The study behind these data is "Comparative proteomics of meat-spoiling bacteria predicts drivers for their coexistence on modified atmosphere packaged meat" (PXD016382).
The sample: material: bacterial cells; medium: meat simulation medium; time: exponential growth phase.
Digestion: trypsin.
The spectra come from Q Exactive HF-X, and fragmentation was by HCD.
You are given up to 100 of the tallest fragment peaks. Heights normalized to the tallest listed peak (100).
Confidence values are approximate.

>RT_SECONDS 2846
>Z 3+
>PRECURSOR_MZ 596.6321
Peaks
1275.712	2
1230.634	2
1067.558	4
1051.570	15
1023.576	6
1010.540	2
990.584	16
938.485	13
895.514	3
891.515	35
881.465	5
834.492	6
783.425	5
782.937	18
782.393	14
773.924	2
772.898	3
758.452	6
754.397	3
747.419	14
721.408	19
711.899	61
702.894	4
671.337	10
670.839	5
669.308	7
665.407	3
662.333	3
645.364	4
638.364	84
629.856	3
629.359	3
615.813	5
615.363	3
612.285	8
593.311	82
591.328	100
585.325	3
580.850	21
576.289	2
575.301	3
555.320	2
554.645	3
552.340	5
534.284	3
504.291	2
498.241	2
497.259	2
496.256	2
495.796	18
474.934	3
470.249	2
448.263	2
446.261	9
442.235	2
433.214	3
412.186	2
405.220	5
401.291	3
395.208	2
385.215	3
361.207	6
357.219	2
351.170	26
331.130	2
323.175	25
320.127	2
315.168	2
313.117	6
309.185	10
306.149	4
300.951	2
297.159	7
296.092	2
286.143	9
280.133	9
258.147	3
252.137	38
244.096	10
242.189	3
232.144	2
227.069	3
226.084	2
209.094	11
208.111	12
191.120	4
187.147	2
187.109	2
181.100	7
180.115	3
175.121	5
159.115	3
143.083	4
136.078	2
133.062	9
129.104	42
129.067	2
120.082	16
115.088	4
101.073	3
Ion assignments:
175.121	y1
401.291	y3
645.364	y5
758.452	y6
895.514	y7
448.263	y7(2+)
1010.540	y8
1067.558	y9
534.284	y9(2+)
1230.634	y10
615.813	y10(2+)
772.898	y13(2+)
244.096	b2
331.130	b3
497.259	y8-NH3(2+)
670.839	y11-H2O(2+)
671.337	y11-NH3(2+)
226.084	b2-H2O
227.069	b2-NH3
313.117	b3-H2O
412.186	b4-H2O
101.073	Imm-Q
136.078	Imm-Y
Candidate: DQSVQYGN(deam)HIEDLIR
Probability: 90%
Runners-up: none
Chemical formula: C76H118N22O28
Monoisotopic mass: 1786.8486 Da
Mass error: +14.5 ppm
Intensity explained: 9%
Bond coverage: 10 of 14
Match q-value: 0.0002
Precursor neutral mass: 1786.874 Da
Stretches of unproven order: D1-Q2, V4-Q5, E11-D12